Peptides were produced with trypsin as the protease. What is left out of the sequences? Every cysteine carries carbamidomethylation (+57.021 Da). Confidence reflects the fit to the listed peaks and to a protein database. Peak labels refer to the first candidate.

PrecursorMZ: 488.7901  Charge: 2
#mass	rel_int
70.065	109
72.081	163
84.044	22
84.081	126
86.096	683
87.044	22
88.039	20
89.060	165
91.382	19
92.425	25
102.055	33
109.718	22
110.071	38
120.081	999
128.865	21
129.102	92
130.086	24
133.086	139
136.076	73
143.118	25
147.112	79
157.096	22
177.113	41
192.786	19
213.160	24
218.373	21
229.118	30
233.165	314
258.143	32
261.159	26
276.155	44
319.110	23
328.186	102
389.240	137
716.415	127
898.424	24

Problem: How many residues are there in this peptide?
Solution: The peptide has 8 residues.

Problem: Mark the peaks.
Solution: 147.112 = y1 +K, 276.155 = y2 +E, 389.240 = y3 +L, 716.415 = y6 +DLV, 261.159 = b2 +FL, 129.102 = y1-18, 130.086 = y1-17, 258.143 = y2-18, 233.165 = a2, 213.160 = internal LV, 229.118 = internal LD, 328.186 = internal DLV, 72.081 = immonium V, 84.044 = immonium E-18, 84.081 = immonium K-17, 86.096 = immonium L/I, 88.039 = immonium D, 102.055 = immonium E, 120.081 = immonium F

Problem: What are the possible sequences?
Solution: FLDLVLEK
Conf.: 95%

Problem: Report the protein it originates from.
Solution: Ribulose-phosphate 3-epimerase (rpe, P56188, Helicobacter pylori), residues 144 to 151.

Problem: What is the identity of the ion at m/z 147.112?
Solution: What appears at m/z 147.112 is y1, namely the last residue (K), charge 1+.

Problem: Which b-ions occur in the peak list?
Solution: b2.